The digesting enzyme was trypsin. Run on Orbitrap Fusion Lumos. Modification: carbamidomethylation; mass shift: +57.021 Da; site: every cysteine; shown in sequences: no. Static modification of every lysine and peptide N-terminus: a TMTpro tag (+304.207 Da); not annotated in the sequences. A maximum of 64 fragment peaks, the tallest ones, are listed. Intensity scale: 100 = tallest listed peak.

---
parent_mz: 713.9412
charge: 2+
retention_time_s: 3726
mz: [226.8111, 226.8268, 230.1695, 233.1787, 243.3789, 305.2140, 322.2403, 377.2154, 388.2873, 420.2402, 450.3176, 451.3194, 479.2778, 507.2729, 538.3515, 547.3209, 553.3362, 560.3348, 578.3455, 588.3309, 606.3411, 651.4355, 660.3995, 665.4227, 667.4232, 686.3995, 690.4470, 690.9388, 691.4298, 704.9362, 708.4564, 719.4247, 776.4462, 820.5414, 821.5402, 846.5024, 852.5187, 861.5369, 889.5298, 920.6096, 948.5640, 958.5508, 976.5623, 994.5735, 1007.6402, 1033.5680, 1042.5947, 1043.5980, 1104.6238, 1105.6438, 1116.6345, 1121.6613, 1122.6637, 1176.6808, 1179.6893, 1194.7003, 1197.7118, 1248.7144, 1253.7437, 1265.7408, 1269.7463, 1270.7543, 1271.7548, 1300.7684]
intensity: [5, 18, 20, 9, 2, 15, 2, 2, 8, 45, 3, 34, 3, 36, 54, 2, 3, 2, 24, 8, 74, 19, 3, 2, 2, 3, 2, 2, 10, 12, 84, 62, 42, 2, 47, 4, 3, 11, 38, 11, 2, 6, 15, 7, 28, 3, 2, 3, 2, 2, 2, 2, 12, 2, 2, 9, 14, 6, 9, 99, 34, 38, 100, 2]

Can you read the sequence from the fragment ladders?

In neutral form, the 2+ precursor at m/z 713.9412 has a mass of 1425.868 Da.

y ladder, read from the C-terminal end, beginning with water plus a proton (19.018):
y1 451.3194: +432.3016 = K(+304.21)
y2 538.3515: +87.0321 = S
y3 651.4355: +113.0840 = L/I
y4 708.4564: +57.0209 = G
y5 821.5402: +113.0838 = L/I
y6 920.6096: +99.0694 = V
y7 1007.6402: +87.0306 = S
Taking the last y ion from MH+ leaves 419.23 = D with the terminal +304.21

Start at 1.007 (a proton) and follow the b series from the N-terminus:
b1 420.2402: +419.2329 = D with the terminal +304.21
b2 507.2729: +87.0327 = S
b3 606.3411: +99.0682 = V
b4 719.4247: +113.0836 = L/I
b5 776.4462: +57.0215 = G
b6 889.5298: +113.0836 = L/I
b7 976.5623: +87.0325 = S
From the final b ion to the whole peptide (MH+ minus water): 432.30 = K(+304.21)

Matched to DSVIGLSK, 1425.869 Da calc. Note that the steps do not separate L from I.

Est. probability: 0.99
Peak assignments: 305.21 (cleaved tag) | 420.24 (b1) | 451.32 (y1) | 479.28 (a2) | 507.27 (b2) | 538.35 (y2) | 578.35 (a3) | 588.33 (b3-H2O) | 606.34 (b3) | 651.44 (y3) | 690.45 (y4-H2O) | 691.43 (y4-NH3) | 704.94 (precursor-H2O++) | 708.46 (y4) | 719.42 (b4) | 776.45 (b5) | 821.54 (y5) | 861.54 (a6) | 889.53 (b6) | 920.61 (y6) | 948.56 (a7) | 958.55 (b7-H2O) | 976.56 (b7) | 1007.64 (y7)